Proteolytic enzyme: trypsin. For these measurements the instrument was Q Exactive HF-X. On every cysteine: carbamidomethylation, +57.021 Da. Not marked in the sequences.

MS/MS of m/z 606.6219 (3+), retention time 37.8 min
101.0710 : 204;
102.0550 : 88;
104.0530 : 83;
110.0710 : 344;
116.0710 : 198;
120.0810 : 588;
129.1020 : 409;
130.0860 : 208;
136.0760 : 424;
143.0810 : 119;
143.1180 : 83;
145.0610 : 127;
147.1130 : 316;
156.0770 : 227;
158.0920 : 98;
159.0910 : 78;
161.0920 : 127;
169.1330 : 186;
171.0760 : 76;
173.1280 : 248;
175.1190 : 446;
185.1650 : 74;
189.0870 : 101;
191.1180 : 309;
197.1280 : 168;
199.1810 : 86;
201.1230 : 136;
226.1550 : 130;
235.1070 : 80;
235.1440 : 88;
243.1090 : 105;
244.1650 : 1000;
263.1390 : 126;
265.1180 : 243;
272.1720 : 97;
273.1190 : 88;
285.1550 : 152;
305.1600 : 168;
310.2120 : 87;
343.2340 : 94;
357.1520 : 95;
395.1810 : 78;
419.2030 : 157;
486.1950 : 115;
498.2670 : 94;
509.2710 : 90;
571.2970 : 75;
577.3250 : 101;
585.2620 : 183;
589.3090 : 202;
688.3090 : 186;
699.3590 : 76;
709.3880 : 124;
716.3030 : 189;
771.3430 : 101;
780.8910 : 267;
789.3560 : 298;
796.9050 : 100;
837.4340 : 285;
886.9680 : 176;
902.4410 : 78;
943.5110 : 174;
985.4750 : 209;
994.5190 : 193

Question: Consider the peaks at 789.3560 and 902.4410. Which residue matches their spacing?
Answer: The gap equals 113.0850 and corresponds to leucine or isoleucine (L/I), which has a residue mass of 113.0841.

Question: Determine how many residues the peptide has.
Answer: Residues: 16.

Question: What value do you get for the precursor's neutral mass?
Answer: 1816.844 Da = 3 × (m/z − 1.00728).

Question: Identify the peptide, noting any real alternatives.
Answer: MRPSTDTITVMVENSH
Confidence in the match: high, 99%

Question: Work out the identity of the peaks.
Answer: {"102.0550": "immonium E", "104.0530": "immonium M", "110.0710": "immonium H", "156.0770": "y1", "243.1090": "y2", "357.1520": "y3", "395.1810": "b7++", "486.1950": "y4", "585.2620": "y5", "688.3090": "b6", "716.3030": "y6", "771.3430": "b7-H2O", "789.3560": "b7", "902.4410": "b8", "985.4750": "b9-H2O"}

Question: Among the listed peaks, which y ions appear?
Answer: y1, y2, y3, y4, y5 and y6.

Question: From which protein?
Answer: Complement C4-A (C4A, P0C0L4, Homo sapiens), residues 167 to 182 (shared; other genes: 1).